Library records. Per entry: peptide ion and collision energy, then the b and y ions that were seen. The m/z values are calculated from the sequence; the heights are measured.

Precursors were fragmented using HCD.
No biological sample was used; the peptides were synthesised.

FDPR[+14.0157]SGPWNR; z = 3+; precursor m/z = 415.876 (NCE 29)
175.119 3 y1+
263.103 5 b2+
286.651 1 y4++
289.162 2 y2+
475.241 4 y3+
492.262 100 y8++
572.294 1 y4+
716.347 3 y6+

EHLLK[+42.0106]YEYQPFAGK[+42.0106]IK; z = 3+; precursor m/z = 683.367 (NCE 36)
147.113 5 y1+
260.197 7 y2+
267.109 25 b2+
332.195 5 b5++
380.193 50 b3+
401.745 14 y7++
430.302 8 y3+
478.248 1 b7++
487.324 28 y4+
493.277 21 b4+
558.361 39 y5+
663.382 52 b5+
705.429 26 y6+
802.482 100 y7+
826.446 30 b6+
930.541 1 y8+
955.488 32 b7+
1093.604 3 y9+
1118.552 4 b8+
1246.610 2 b9+

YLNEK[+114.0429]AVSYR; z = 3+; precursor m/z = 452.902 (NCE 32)
175.119 15 y1+
262.645 1 y4++
277.155 16 b2+
338.182 12 y2+
391.198 7 b3+
419.233 4 y6++
425.214 100 y3+
483.754 7 y7++
520.240 6 b4+
524.283 61 y4+
595.320 66 y5+
597.317 2 y9++
833.415 2 b6+
837.458 8 y6+
966.500 4 y7+

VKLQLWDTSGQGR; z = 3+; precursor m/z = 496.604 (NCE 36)
175.119 17 y1+
180.603 1 y3++
228.171 14 b2+
232.140 16 y2+
252.630 2 y5++
341.255 10 b3+
360.199 14 y3+
417.220 80 y4+
504.252 100 y5+
582.397 11 b5+
605.300 75 y6+
720.327 62 y7+
768.477 2 b6+
883.504 7 b7+
906.406 9 y8+
1019.490 3 y9+
1147.549 2 y10+

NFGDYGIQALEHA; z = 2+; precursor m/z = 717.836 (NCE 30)
227.114 45 y2+
262.119 67 b2+
319.140 15 b3+
356.156 23 y3+
434.167 26 b4+
469.241 25 y4+
501.256 6 y9++
540.278 39 y5+
597.230 4 b5+
654.252 3 b6+
660.815 5 y12++
668.336 37 y6+
781.420 16 y7+
838.442 75 y8+
1001.505 40 y9+
1116.532 22 y10+
1173.553 100 y11+

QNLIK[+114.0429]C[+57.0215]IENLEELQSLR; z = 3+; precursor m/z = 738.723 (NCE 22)
175.119 9 y1+
243.109 14 b2+
288.203 7 y2+
308.692 2 y5++
356.193 15 b3+
375.235 29 y3+
437.735 4 y7++
469.277 20 b4+
492.768 4 b7++
494.277 4 y8++
503.294 33 y4+
551.299 7 y9++
557.290 12 b8++
614.311 9 b9++
615.820 6 y10++
616.378 29 y5+
670.853 21 b10++
672.362 3 y11++
711.415 6 b5+
735.375 21 b11++
745.420 58 y6+
752.377 14 y12++
799.896 13 b12++
856.438 13 b13++
871.445 2 b6+
873.446 52 y13++
874.463 100 y7+
920.467 9 b14++
929.988 33 y14++
984.530 4 b7+
986.530 21 y15++
987.547 31 y8+
1020.525 2 b16++
1043.552 3 y16++
1101.590 20 y9+
1113.572 4 b8+
1230.632 11 y10+